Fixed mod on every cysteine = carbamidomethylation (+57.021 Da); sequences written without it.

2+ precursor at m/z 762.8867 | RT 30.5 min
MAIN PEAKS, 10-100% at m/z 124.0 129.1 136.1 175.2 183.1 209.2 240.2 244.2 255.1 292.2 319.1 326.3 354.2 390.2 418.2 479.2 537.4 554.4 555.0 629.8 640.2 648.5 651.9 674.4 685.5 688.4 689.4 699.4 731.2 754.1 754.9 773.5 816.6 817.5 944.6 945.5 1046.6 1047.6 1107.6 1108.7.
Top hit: GM[Oxidation]GGVYQKPLATMR [high, 99%]
Elemental formula: C65H109N19O19S2; Theoretical neutral mass: 1523.7589 Da; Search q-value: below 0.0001; Organism: Mycolicibacterium smegmatis
Peak annotations: y6 at 688.4; y8 at 944.6; y9 at 1107.6; y1 at 175.2; y7 at 816.6; y12-H2O²⁺ at 651.9; y7 iso1 at 817.5; y9 iso1 at 1108.7; p-H2O²⁺ at 754.1; b3-H2O at 244.2; b5 at 418.2; a5 or y3-NH3 at 390.2; Imm-Y at 136.1; y8 iso1 at 945.5; y9²⁺ at 554.4; b4 at 319.1

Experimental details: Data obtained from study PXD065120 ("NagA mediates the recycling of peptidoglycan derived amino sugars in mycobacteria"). Sample origin: Mycolicibacterium smegmatis. Proteolysis: trypsin. The data come from Orbitrap Fusion. MS2 resolution: low (0.5 m/z tolerance).